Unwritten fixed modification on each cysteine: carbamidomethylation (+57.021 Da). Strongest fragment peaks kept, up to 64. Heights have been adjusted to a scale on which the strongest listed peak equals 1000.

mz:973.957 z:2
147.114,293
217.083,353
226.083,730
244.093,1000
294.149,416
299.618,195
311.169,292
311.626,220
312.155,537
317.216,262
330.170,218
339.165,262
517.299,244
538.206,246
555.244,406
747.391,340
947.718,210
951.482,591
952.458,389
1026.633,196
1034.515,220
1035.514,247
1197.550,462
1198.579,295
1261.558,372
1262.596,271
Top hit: ENIDTLYM[Oxidation]GFTEAEAVK (prob. 90%)
PTMs: oxidation on M8; Elemental formula: C85H131N19O31S; Calculated mass: 1945.8979 Da; Backbone bonds with an ion: 6 of 16; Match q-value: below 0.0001; Observed mass: 1945.899 Da; Residues the ladder does not order: E1-N2, I3-M8, G9-F10, T11-E12, A13-E14, A15-V16
Peaks accounted for: y(1) at 147.114 | internal DT at 217.083 | b(2)-H2O at 226.083 | b(2) at 244.093 | y(3) at 317.216 | b(3)-H2O at 339.165 | y(5) at 517.299 | b(5)-H2O at 555.244 | y(7) at 747.391 | y(9) at 951.482 | y(10)-CH4SO at 1034.515 | y(10)-CH4SO isotope at 1035.514

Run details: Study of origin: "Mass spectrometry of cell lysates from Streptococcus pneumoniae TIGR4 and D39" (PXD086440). Organisms in this study: Streptococcus pneumoniae TIGR4 and Streptococcus pneumoniae D39. Cell lysates of Streptococcus pneumoniae strains TIGR4, a TIGR4 prp deletion mutant and D39 were fractionated by size-exclusion chromatography to identify an unknown protease. Protein bands from SDS-PAGE of the collected fractions were excised and identified by LC-MS/MS. Conditions of this sample: strain: D39; genotype: wild type; material: cell lysate; extract: size-exclusion fractions 4-5, >10 kDa, SDS-PAGE band. The peptides result from digestion with trypsin. The instrument in this experiment was Q Exactive HF.